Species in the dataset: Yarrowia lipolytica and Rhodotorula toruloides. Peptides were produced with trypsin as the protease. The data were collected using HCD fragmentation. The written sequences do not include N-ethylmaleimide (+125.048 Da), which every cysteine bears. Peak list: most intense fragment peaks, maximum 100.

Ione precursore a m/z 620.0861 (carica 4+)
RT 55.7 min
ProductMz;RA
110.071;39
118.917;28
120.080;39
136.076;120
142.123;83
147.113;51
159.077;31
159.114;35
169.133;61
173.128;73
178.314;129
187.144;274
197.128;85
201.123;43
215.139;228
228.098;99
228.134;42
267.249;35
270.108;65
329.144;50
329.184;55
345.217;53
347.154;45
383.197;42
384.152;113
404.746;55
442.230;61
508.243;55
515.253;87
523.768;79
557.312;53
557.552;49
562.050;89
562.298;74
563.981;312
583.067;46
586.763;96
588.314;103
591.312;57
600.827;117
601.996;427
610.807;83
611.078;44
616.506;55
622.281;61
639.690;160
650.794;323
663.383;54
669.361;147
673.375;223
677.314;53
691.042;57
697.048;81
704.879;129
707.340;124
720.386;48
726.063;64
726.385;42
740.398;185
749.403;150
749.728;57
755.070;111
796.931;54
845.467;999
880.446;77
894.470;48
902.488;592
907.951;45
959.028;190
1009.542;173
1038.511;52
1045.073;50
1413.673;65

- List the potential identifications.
    LTSSATLNPLAAHSYAAPSVPRPR (prob. 99%)

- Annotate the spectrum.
  110.071,H immonium
136.076,Y immonium
159.077,SA internal
187.144,a2
197.128,b2-H2O
215.139,b2
228.134,LN internal
329.184,TLN internal
404.746,y7++
442.230,b5-H2O
557.312,y10++
563.981,y16+++
600.827,y11++
601.996,y17+++
639.690,y18+++
669.361,y12++
673.375,y19+++
697.048,y20+++
704.879,y13++
726.063,y21+++
740.398,y14++
755.070,y22+++
796.931,y15++
845.467,y16++
902.488,y17++
959.028,y18++
1009.542,y19++
1045.073,y20++

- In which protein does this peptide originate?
  RHTO0S26e00430g2_1 (RHTO0S_26e00430g, A0A061BJ08, Rhodotorula toruloides), residues 273 to 296 (not unique: other genes encoding it, 2).

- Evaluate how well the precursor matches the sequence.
  The calculated value is m/z 620.0869, and the resulting error is -1.4 ppm.

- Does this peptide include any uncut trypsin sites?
  The peptide contains none.